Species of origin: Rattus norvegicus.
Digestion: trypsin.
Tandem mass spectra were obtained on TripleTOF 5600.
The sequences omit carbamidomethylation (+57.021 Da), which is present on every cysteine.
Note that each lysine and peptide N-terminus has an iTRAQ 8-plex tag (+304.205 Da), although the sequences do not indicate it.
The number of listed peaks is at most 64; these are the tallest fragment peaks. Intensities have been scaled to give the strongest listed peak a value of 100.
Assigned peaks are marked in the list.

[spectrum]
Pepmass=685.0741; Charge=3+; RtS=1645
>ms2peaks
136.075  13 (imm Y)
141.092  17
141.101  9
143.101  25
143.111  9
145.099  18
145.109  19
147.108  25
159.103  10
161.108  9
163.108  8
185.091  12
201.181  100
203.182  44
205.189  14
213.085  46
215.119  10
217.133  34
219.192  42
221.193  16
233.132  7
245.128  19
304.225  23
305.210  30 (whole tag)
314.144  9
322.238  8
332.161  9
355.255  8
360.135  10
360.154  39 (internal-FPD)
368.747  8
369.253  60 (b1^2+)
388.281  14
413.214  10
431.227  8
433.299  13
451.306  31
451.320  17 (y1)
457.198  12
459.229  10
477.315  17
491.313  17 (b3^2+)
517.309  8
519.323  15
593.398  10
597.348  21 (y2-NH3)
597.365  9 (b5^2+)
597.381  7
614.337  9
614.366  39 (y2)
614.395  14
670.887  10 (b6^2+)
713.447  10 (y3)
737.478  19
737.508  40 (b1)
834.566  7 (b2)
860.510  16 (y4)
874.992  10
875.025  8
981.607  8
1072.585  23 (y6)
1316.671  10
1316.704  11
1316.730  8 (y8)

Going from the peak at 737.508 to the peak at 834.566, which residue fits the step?
gap=97.058; residue=proline (P); residue mass=97.053

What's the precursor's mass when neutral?
M = (m/z − 1.00728) × 3 = 2052.200 Da.

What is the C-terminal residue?
K, that is, lysine.

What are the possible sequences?
KPFPDFVYK
P(correct): 99%

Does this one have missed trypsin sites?
There are none.

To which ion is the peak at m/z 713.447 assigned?
m/z 713.447 is due to y3, that is, the last 3 residues (VYK), charge 1+.

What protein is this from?
Dihydropyrimidinase-related protein 2 (Dpysl2, P47942), residues 472 to 480.